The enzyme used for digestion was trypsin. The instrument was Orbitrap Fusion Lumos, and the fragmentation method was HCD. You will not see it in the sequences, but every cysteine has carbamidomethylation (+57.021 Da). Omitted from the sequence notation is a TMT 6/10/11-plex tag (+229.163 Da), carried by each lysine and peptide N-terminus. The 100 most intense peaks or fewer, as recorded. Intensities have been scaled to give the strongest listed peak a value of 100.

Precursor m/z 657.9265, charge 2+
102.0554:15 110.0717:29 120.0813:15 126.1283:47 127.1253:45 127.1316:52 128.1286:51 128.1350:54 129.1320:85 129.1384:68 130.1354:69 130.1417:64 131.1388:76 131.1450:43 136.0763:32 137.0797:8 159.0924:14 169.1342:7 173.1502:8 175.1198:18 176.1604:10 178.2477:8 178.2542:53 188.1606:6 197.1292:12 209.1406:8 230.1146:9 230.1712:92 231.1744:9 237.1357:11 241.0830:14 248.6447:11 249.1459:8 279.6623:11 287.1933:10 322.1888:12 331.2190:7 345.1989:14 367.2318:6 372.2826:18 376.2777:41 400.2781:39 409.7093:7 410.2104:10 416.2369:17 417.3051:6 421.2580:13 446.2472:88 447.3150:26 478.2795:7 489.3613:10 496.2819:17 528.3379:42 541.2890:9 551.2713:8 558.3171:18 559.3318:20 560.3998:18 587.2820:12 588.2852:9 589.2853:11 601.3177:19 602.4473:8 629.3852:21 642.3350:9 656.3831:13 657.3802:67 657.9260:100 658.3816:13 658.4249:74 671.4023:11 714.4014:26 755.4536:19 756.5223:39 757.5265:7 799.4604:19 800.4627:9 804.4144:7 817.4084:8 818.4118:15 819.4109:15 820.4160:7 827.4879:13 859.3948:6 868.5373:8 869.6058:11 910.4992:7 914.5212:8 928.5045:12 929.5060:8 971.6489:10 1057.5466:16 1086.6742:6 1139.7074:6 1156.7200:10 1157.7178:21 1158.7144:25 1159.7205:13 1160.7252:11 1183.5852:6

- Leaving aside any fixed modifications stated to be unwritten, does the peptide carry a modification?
  No, none to report.

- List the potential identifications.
  1) TDLPVIAK (99%)

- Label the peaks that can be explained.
  126.1283 → reporter
127.1253 → reporter
127.1316 → reporter
128.1286 → reporter
128.1350 → reporter
129.1320 → reporter
129.1384 → reporter
130.1354 → reporter
130.1417 → reporter
131.1388 → reporter
131.1450 → reporter
230.1712 → intact tag
231.1744 → intact tag iso1
331.2190 → b1
376.2777 → y1
446.2472 → b2
447.3150 → y2
559.3318 → b3
560.3998 → y3
657.9260 → prec++
658.4249 → prec++ iso1
755.4536 → b5
756.5223 → y5
757.5265 → y5 iso1
868.5373 → b6
869.6058 → y6

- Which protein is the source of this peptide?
  Dihydroorotate dehydrogenase (pyrD, B8FT08), residues 170 to 177.